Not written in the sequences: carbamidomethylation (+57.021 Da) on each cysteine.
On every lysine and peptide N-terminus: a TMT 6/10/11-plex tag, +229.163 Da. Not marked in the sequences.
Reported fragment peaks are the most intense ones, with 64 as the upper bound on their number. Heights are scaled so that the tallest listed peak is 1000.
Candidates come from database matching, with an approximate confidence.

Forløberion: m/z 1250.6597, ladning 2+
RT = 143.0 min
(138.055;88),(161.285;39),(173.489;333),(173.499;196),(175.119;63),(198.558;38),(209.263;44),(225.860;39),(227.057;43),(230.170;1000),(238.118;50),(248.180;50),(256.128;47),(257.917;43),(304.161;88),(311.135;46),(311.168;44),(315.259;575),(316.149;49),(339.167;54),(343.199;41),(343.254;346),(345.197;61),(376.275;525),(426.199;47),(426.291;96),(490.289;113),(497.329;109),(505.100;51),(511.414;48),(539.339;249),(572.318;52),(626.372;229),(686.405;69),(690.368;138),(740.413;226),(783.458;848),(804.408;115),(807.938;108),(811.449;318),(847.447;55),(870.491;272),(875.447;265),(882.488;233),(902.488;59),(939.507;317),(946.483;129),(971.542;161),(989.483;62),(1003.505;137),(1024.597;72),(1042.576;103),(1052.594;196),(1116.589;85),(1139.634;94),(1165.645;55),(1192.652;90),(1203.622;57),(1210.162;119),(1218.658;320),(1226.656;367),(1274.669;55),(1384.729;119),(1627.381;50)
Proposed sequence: IM[Oxidation]AENAAGISAPSATSPFYK
Match probability: 99%
Also possible: none
Mass error: -1.5 ppm; Explained intensity: 77%; Cleavages seen: 17 of 19
What each peak is:
intact tag	230.170
SAP-H2O internal	238.118
SAP internal	256.128
a1	315.259
b1	343.254
y1	376.275
b2-CH4SO	426.291
b2	490.289
b3-CH4SO	497.329
y2	539.339
b4-CH4SO	626.372
y3	686.405
b4	690.368
b5-CH4SO	740.413
y4	783.458
b5	804.408
b6-CH4SO	811.449
y5	870.491
b6	875.447
b7-CH4SO	882.488
b8-CH4SO	939.507
b7	946.483
y6	971.542
b8	1003.505
y7	1042.576
b9-CH4SO	1052.594
b9	1116.589
b10	1203.622
p-CH4SO 2+	1218.658
y9	1226.656
b11	1274.669
y11	1384.729

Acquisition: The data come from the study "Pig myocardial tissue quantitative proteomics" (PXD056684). Species of origin: Sus scrofa domesticus. Sample conditions: strain: Large White; material: myocardial tissue. For digestion, trypsin was used. Peptides were fragmented with HCD and the spectra were recorded on Orbitrap Fusion.